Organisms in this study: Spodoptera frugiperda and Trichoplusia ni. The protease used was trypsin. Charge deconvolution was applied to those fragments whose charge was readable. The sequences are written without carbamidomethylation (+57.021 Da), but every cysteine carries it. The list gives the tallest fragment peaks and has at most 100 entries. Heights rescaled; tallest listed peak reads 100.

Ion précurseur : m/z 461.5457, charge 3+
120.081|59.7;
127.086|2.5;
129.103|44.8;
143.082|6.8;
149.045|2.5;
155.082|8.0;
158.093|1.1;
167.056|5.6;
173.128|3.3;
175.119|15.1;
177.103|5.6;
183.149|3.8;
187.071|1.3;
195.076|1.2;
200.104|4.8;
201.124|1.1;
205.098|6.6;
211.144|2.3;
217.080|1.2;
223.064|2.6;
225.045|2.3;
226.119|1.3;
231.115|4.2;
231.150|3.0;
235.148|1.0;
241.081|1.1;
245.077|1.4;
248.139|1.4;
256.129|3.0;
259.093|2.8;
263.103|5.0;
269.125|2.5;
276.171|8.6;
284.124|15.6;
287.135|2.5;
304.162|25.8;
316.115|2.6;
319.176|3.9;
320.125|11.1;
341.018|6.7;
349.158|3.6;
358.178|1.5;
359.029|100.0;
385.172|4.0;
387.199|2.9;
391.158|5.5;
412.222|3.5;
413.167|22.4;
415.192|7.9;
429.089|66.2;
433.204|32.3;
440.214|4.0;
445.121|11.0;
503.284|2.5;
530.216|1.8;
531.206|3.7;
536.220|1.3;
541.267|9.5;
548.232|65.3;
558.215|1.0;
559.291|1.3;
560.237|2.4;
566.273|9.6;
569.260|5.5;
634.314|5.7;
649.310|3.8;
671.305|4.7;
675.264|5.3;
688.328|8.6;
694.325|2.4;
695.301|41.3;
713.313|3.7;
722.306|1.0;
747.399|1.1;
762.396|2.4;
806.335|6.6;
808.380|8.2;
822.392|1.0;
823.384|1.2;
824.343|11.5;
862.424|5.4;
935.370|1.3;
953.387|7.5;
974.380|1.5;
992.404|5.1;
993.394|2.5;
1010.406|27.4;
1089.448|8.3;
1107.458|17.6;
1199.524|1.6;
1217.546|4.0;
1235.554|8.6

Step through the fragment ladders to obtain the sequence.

With a charge of 3+, the precursor at m/z 461.5457 amounts to 1381.615 Da as a neutral molecule.

With water plus a proton (19.018) as the starting point, the y ladder from the C-terminus reads:
y1 175.119: +156.101 = R
y2 304.162: +129.043 = E
y3 433.204: +129.042 = E
y4 548.232: +115.028 = D
y5 695.301: +147.069 = F
y6 824.343: +129.042 = E
y7 953.387: +129.044 = E
y8 1010.406: +57.019 = G
y9 1107.458: +97.052 = P
y10 1235.554: +128.096 = K
Intact peptide (MH+) less the final y ion: 147.07 = F

b series, N-terminal residue first, counted from a proton (1.007):
b2 276.171: +275.164 = a gap consistent with F + K
b ion 559.291: +283.120 = a gap consistent with P + W
b ion 688.328: +129.037 = E

Matched to FKPGEEFDEER, 1381.615 Da calc.

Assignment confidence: 99%
What each peak is:
* 548.232 = y4
* 120.081 = Imm-F
* 695.301 = y5
* 433.204 = y3
* 1010.406 = y8
* 304.162 = y2
* 413.167 = internal PGEE
* 1107.458 = y9
* 284.124 = internal PGE
* 175.119 = y1
* 824.343 = y6
* 688.328 = b6
* 276.171 = b2
* 1235.554 = y10
* 1089.448 = y9-H2O
* 155.082 = internal PG
* 415.192 = y3-H2O
* 953.387 = y7
* 806.335 = y6-H2O
* 675.264 = internal PGEEFD
* 992.404 = y8-H2O
* 263.103 = internal FD
* 671.305 = b6-NH3
* 1217.546 = y10-H2O
* 531.206 = y4-NH3
* 412.222 = internal KPGE
* 259.093 = internal EE
* 316.115 = internal GEE
* 127.086 = internal PG-CO
* 287.135 = y2-NH3
* 560.237 = internal PGEEF
* 530.216 = y4-H2O
* 245.077 = internal DE
* 187.071 = internal GE
* 559.291 = b5
* 935.370 = y7-H2O
* 217.080 = internal DE-CO
* 158.093 = y1-NH3
* 241.081 = internal EE-H2O